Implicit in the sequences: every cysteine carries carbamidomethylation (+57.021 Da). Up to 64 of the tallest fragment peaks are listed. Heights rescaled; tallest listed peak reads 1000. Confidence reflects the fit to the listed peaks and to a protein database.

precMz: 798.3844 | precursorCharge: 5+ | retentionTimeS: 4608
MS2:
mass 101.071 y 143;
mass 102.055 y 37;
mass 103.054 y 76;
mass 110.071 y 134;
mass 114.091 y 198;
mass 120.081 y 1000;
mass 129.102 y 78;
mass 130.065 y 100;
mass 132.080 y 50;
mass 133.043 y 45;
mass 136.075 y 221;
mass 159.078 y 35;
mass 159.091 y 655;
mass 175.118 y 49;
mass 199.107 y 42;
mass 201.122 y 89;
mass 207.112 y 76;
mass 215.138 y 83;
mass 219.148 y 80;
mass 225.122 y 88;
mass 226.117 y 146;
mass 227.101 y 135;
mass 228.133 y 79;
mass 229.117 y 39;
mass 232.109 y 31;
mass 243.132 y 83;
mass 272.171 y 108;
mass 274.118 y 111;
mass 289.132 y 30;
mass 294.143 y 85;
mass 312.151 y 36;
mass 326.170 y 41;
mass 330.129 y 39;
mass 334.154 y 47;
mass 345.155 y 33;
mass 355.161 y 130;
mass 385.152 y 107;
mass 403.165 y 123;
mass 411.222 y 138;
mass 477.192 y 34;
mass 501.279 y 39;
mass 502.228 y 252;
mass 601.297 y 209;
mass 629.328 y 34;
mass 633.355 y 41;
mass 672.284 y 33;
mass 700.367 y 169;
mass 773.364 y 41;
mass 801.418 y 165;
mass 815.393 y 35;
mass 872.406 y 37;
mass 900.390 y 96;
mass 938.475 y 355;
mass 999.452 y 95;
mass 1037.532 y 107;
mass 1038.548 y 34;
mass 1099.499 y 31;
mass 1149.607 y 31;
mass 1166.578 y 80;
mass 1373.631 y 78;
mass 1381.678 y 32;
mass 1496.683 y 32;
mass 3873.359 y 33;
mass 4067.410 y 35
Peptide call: (ac)-VTCVVVDISKDDPEVQFSWFVDDVEVHTAQTQPR
P(correct): 40%
Ion assignments:
m/z 175.118: y(1)
m/z 272.171: y(2)
m/z 501.279: y(4)
m/z 629.328: y(5)
m/z 801.418: y(7)
m/z 938.475: y(8)
m/z 1037.532: y(9)
m/z 1166.578: y(10)
m/z 872.406: y(22)+++
m/z 243.132: b(2)
m/z 403.165: b(3)
m/z 502.228: b(4)
m/z 601.297: b(5)
m/z 700.367: b(6)
m/z 815.393: b(7)
m/z 999.452: y(17)-NH3++
m/z 225.122: b(2)-H2O
m/z 385.152: b(3)-H2O
m/z 114.091: a(1)
m/z 215.138: a(2)
m/z 199.107: int PE-CO
m/z 201.122: int IS
m/z 226.117: int QP
m/z 227.101: int PE
m/z 228.133: int VQ
m/z 229.117: int DI
m/z 274.118: int SW
m/z 326.170: int PEV
m/z 330.129: int VDD
m/z 334.154: int WF
m/z 477.192: int FVDD
m/z 101.071: Q immonium
m/z 102.055: E immonium
m/z 110.071: H immonium
m/z 120.081: F immonium
m/z 133.043: C(cam) immonium
m/z 159.091: W immonium

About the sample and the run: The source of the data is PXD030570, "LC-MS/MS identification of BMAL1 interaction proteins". Origin (species): Homo sapiens. The digestion used trypsin. Instrument: Q Exactive, HCD.